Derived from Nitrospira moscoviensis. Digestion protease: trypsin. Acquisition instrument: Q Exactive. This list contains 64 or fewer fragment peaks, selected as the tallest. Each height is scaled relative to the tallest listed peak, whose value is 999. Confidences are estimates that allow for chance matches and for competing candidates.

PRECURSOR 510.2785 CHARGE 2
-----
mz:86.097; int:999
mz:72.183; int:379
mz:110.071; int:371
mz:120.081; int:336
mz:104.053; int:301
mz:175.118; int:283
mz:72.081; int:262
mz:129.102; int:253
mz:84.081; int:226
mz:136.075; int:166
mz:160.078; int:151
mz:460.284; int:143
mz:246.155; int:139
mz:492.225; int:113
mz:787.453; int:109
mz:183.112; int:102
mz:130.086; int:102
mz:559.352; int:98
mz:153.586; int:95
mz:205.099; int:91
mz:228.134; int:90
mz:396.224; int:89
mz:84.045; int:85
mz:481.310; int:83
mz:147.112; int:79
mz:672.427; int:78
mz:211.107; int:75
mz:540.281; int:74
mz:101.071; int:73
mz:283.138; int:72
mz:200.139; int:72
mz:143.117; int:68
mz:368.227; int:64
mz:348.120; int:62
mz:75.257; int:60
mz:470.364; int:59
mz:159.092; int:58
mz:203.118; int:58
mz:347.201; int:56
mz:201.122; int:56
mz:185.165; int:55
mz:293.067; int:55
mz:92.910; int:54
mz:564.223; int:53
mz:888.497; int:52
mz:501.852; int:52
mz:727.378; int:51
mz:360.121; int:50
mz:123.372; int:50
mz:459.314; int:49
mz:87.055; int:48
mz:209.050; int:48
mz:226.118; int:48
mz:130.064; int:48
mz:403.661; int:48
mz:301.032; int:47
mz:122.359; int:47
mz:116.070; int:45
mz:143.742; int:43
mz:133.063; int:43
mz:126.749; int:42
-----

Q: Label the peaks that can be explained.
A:
ion	m/z
y1	175.12
y3	347.20
y4	460.28
y5	559.35
b3	348.12
a2	205.10
imm. V	72.08
imm. L/I	86.10
imm. M	104.05

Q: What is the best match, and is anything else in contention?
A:
  MTDLVLATR (99%)

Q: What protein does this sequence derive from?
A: dITP/XTP pyrophosphatase (NITMOv2_2362, A0A0K2GDU1), residues 1 to 9.

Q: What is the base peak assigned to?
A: The peak at m/z 86.097 comes from imm. L/I, that is, the immonium ion of leucine or isoleucine.

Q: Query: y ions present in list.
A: y1, y3, y4 and y5.